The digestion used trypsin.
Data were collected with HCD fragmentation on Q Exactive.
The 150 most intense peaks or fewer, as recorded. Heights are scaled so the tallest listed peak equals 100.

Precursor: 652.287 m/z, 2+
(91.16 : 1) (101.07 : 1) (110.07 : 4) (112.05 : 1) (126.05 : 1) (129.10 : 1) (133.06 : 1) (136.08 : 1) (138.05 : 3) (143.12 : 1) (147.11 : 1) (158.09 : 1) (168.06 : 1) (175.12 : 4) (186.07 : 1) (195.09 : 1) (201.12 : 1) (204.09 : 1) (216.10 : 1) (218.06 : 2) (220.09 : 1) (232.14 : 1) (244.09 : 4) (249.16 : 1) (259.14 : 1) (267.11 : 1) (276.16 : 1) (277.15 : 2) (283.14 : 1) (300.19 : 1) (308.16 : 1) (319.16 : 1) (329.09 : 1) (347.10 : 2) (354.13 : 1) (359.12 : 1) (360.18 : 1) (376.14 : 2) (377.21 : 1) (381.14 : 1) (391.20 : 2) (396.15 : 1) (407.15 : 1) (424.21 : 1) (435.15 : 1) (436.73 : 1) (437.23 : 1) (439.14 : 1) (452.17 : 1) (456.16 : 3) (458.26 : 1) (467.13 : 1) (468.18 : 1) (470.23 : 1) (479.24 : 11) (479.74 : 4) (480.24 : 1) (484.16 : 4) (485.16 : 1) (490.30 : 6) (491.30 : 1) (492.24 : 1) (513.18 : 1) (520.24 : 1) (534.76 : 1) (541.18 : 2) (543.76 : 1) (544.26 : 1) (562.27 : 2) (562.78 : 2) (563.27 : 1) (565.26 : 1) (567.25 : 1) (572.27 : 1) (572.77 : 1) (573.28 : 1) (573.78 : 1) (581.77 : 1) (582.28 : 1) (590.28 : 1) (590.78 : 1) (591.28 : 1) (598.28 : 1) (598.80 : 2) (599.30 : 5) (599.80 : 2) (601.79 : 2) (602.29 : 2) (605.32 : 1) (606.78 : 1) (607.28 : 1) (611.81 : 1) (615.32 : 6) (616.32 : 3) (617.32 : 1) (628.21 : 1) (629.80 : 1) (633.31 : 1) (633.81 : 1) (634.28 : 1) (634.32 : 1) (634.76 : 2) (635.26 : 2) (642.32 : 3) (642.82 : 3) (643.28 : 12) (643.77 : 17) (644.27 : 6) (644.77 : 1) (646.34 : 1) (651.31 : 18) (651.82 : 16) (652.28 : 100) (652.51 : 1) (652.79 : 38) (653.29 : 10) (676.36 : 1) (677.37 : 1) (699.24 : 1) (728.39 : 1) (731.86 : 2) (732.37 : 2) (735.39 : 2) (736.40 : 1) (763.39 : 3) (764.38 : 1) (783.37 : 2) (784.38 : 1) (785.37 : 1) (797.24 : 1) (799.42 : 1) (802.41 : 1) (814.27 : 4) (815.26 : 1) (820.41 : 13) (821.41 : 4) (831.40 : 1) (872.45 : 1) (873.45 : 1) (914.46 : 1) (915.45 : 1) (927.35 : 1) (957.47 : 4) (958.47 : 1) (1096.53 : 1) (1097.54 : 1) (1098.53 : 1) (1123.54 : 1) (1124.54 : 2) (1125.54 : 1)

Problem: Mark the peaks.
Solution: 110.07 immonium H, 158.09 y1-NH3, 175.12 y1, 195.09 internal HG, 216.10 internal GSA, 218.06 b2, 259.14 y2-NH3, 267.11 internal EH, 276.16 y2, 329.09 b3-H2O, 347.10 b3, 360.18 y3-NH3, 377.21 y3, 456.16 a4, 470.23 y9-H2O(2+), 479.24 y9(2+), 479.74 y9(2+) M+1, 480.24 y9(2+) M+2, 484.16 b4, 485.16 b4 M+1, 490.30 y4, 491.30 y4 M+1, 513.18 a5, 534.76 y10-H2O(2+), 541.18 b5, 543.76 y10(2+), 544.26 y10(2+) M+1, 572.27 y11(2+), 572.77 y11(2+) M+1, 605.32 y5, 628.21 b6, 643.28 precursor-H2O(2+), 643.77 precursor-NH3(2+), 644.27 precursor-NH3(2+) M+1, 644.77 precursor-NH3(2+) M+2, 652.28 precursor(2+), 652.79 precursor(2+) M+1, 653.29 precursor(2+) M+2, 676.36 y6, 677.37 y6 M+1, 763.39 y7, 802.41 y8-H2O, 814.27 b8, 820.41 y8, 821.41 y8 M+1, 957.47 y9, 958.47 y9 M+1

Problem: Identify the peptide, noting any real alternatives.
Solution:
* C(cam)GEHGSADITTR, probability 0.99

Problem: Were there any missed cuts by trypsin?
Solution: It has none.

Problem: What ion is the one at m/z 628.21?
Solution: At m/z 628.21: b6, corresponding to the first 6 residues (CGEHGS), charge 1+.

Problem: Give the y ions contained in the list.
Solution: y1, y2, y3, y4, y5, y6, y7, y8, y9, y10 and y11.